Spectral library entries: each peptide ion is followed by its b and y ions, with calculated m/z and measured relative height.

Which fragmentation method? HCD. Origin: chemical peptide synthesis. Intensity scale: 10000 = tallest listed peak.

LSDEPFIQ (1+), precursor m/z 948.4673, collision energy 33
147.076 / 2600 <y1>, 260.160 / 6802 <y2>, 316.150 / 1899 <b3>, 407.229 / 1100 <y3>, 445.193 / 3899 <b4>, 504.282 / 10000 <y4>, 542.246 / 2000 <b5>, 689.314 / 3701 <b6>,
802.398 / 1000 <b7>

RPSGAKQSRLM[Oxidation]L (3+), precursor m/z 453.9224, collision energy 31
132.102 / 1100 <y1>, 254.161 / 500 <b2>, 279.137 / 500 <y2>, 363.206 / 1500 <b7²⁺>, 382.210 / 500 <y6²⁺>, 398.215 / 3899 <b4>, 446.258 / 600 <y7²⁺>, 469.252 / 10000 <b5>,
484.773 / 2000 <b9²⁺>, 541.315 / 1000 <b10²⁺>, 548.323 / 500 <y4>, 553.803 / 600 <y10²⁺>, 597.347 / 5298 <b6>, 614.833 / 1100 <b11²⁺>, 635.354 / 4800 <y5>, 763.413 / 5000 <y6>

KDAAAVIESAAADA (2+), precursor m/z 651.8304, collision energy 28
205.082 / 10000 <y2>, 276.119 / 2900 <y3>, 315.166 / 1000 <b3>, 347.156 / 1700 <y4>, 386.203 / 1300 <b4>, 443.237 / 2500 <b9²⁺>, 457.241 / 2700 <b5>, 478.756 / 2300 <b10²⁺>,
505.225 / 1100 <y6>, 514.275 / 2700 <b11²⁺>, 549.793 / 1300 <b12²⁺>, 556.309 / 9102 <b6>, 607.307 / 2100 <b13²⁺>, 634.268 / 2900 <y7>, 669.393 / 6001 <b7>, 747.352 / 2600 <y8>,
798.436 / 2400 <b8>, 885.468 / 3701 <b9>, 956.505 / 4500 <b10>, 1027.542 / 5200 <b11>, 1098.579 / 3999 <b12>

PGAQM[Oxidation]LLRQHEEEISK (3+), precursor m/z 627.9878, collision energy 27
147.113 / 5000 <y1>, 155.081 / 3333 <b2>, 226.119 / 1666 <b3>, 234.145 / 5000 <y2>, 703.846 / 1666 <b12²⁺>, 768.367 / 8335 <b13²⁺>, 824.909 / 5000 <b14²⁺>, 828.922 / 3333 <y13²⁺>,
864.441 / 3333 <y14²⁺>, 868.425 / 3333 <b15²⁺>, 892.952 / 10000 <y15²⁺>

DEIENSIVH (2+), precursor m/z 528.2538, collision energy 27
156.077 / 2100 <y1>, 245.077 / 10000 <b2>, 255.145 / 2100 <y2>, 358.161 / 1300 <b3>, 368.229 / 500 <y3>, 406.219 / 1801 <y7²⁺>, 455.261 / 1100 <y4>, 487.203 / 300 <b4>,
569.304 / 3601 <y5>, 698.347 / 6401 <y6>, 811.431 / 3999 <y7>

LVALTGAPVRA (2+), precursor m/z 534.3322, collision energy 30
213.160 / 6201 <b2>, 246.156 / 300 <y2>, 284.197 / 6602 <b3>, 336.195 / 500 <y7²⁺>, 397.281 / 600 <b4>, 442.277 / 2700 <y4>, 498.329 / 400 <b5>, 513.314 / 1100 <y5>,
570.336 / 7002 <y6>, 671.383 / 9600 <y7>, 784.468 / 3301 <y8>, 855.505 / 10000 <y9>, 954.573 / 900 <y10>

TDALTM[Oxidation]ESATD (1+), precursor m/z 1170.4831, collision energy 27
217.082 / 400 <b2>, 235.092 / 400 <y2>, 288.119 / 2600 <b3>, 393.162 / 500 <y4>, 401.203 / 1700 <b4>, 502.251 / 3401 <b5>, 522.204 / 900 <y5>, 649.286 / 6201 <b6>,
669.240 / 5698 <y6>, 770.287 / 6401 <y7>, 778.329 / 10000 <b7>, 865.361 / 7202 <b8>, 883.371 / 1400 <y8>, 936.398 / 8101 <b9>, 954.408 / 1200 <y9>, 1037.446 / 4900 <b10>

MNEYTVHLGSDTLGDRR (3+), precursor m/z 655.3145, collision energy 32
166.114 / 2400 <y2²⁺>, 175.119 / 3999 <y1>, 246.091 / 5098 <b2>, 331.220 / 3701 <y2>, 359.204 / 2900 <y6²⁺>, 375.133 / 3201 <b3>, 460.233 / 400 <y8²⁺>, 488.744 / 2800 <y9²⁺>,
503.268 / 300 <y4>, 545.286 / 2900 <y10²⁺>, 613.815 / 7900 <y11²⁺>, 663.350 / 4900 <y12²⁺>, 713.873 / 10000 <y13²⁺>, 717.400 / 1400 <y6>, 795.405 / 9502 <y14²⁺>, 859.926 / 7300 <y15²⁺>,
875.372 / 400 <b7>, 916.948 / 5898 <y16²⁺>, 919.459 / 300 <y8>, 976.481 / 900 <y9>, 988.456 / 300 <b8>, 1089.565 / 300 <y10>

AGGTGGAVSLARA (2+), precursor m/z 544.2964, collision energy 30
129.066 / 1000 <b2>, 186.087 / 1700 <b3>, 246.156 / 800 <y2>, 287.135 / 2400 <b4>, 308.692 / 100 <y6²⁺>, 317.193 / 1700 <y3>, 344.156 / 900 <b5>, 401.178 / 600 <b6>,
430.277 / 1600 <y4>, 451.756 / 500 <y10²⁺>, 472.215 / 600 <b7>, 480.267 / 300 <y11²⁺>, 499.773 / 1899 <b12²⁺>, 508.778 / 400 <y12²⁺>, 517.309 / 9302 <y5>, 571.283 / 400 <b8>,
616.378 / 7598 <y6>, 687.415 / 3000 <y7>, 744.436 / 5498 <y8>, 801.458 / 10000 <y9>, 902.505 / 700 <y10>, 959.527 / 700 <y11>, 1016.548 / 300 <y12>

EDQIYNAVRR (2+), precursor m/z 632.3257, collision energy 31
175.119 / 2354 <y1>, 373.135 / 2354 <b3>, 510.291 / 10000 <y8²⁺>, 567.804 / 1765 <y9²⁺>, 778.432 / 588 <y6>, 1089.532 / 1177 <b9>